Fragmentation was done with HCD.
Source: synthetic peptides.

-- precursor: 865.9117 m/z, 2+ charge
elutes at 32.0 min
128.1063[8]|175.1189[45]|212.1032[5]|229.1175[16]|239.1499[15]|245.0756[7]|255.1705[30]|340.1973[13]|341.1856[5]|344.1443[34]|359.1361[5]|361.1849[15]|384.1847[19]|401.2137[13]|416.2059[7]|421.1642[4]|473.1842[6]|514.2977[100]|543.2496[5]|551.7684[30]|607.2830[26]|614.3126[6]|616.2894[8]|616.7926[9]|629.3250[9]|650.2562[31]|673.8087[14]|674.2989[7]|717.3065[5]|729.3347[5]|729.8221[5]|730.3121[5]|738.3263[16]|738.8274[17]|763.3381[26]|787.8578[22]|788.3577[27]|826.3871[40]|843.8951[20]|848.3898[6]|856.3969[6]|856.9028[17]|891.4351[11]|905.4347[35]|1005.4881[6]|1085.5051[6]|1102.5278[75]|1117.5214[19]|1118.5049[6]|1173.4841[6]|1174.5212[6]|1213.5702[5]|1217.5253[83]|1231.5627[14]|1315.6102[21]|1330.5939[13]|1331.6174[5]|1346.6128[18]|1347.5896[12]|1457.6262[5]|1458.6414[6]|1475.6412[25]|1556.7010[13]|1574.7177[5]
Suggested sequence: VRC[Carbamidomethyl]PTPDFEDLPER (99%)
Mods: carbamidomethylation on C3 | Chemical formula: C74H115N21O25S | Matched intensity: 49% | Backbone bonds with an ion: 8 of 13 | Neutral mass: 1729.809 Da | Order not shown by the fragments: V1-R2, P4-T5, P6-D7, F8-E9, P12-E13
Identified fragments:
- 175.1189: y1 +R
- 401.2137: y3 +PE
- 514.2977: y4 +L
- 629.3250: y5 +D
- 905.4347: y7 +FE
- 1117.5214: y9 +PD
- 1315.6102: y11 +PT
- 1475.6412: y12 +C[Carbamidomethyl]
- 738.3263: y12(2+)
- 416.2059: b3 +VRC[Carbamidomethyl]
- 614.3126: b5 +PT
- 826.3871: b7 +PD
- 1217.5253: b10 +FED
- 1556.7010: b13 +LPE
- 384.1847: y3-NH3
- 1457.6262: y12-H2O
- 239.1499: b2-NH3
- 856.9028: precursor-H2O(2+)
- 229.1175: DL internal
- 245.0756: ED internal
- 359.1361: C[Carbamidomethyl]PT internal
- 717.3065: PDFEDL internal
- 738.8274: y12(2+) 13C
- 1458.6414: y12-H2O 13C